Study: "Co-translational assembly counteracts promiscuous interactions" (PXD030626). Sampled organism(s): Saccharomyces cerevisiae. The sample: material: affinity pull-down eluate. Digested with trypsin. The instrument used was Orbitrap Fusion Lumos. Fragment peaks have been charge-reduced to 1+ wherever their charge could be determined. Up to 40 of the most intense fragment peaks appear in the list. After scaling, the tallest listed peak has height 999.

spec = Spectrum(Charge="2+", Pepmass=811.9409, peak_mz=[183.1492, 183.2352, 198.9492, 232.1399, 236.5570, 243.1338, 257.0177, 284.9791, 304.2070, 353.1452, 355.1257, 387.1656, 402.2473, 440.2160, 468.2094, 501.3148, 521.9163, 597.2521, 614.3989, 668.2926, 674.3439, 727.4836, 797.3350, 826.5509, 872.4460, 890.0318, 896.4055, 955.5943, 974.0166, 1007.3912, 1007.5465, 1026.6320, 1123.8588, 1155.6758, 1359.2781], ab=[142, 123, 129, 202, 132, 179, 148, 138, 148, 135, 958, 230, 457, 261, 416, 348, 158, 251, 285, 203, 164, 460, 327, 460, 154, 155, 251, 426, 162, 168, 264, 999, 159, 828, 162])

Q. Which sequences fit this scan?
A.
- (-17.03)-QENLEAEVLLVAVGR	99%

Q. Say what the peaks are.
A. 232.1399 [y2], 402.2473 [y4], 501.3148 [y5], 614.3989 [y6], 727.4836 [y7], 826.5509 [y8], 955.5943 [y9], 1026.6320 [y10], 1155.6758 [y11], 355.1257 [b3], 468.2094 [b4], 597.2521 [b5], 668.2926 [b6], 797.3350 [b7], 896.4055 [b8], 440.2160 [a4], 243.1338 [int LE]

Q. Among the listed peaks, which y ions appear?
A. y2, y4, y5, y6, y7, y8, y9, y10 and y11.